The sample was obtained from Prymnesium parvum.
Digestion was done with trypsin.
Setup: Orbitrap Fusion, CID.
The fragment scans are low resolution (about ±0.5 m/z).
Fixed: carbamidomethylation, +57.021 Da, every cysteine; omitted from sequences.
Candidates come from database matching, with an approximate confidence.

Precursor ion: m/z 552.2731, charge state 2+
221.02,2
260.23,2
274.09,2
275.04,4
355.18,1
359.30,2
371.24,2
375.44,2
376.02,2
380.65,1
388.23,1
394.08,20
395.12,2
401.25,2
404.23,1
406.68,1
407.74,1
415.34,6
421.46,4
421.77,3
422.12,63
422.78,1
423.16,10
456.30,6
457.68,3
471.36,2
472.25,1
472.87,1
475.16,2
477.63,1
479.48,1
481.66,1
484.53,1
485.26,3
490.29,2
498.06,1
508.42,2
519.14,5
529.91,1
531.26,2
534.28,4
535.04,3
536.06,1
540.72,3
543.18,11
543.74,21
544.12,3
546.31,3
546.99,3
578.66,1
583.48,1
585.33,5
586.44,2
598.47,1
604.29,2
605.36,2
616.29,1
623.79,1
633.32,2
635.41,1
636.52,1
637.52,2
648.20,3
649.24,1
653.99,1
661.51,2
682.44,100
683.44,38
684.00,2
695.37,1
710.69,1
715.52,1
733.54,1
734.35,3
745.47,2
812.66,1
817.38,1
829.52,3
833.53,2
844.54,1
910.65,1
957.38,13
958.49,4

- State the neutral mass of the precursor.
  1102.532 Da, the result of (m/z minus 1.00728) times 2.

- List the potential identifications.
  [Formyl]-MDFPEPVIK (0.85) or anything else (0.15)

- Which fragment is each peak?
  456.30 y4 | 585.33 y5 | 682.44 y6 | 829.52 y7 | 415.34 y7 2+ | 275.04 b2 | 422.12 b3 | 519.14 b4 | 648.20 b5 | 957.38 b8 | 394.08 a3 | 543.18 parent-H2O 2+ | 586.44 y5 isotope | 649.24 b5 isotope | 683.44 y6 isotope | 958.49 b8 isotope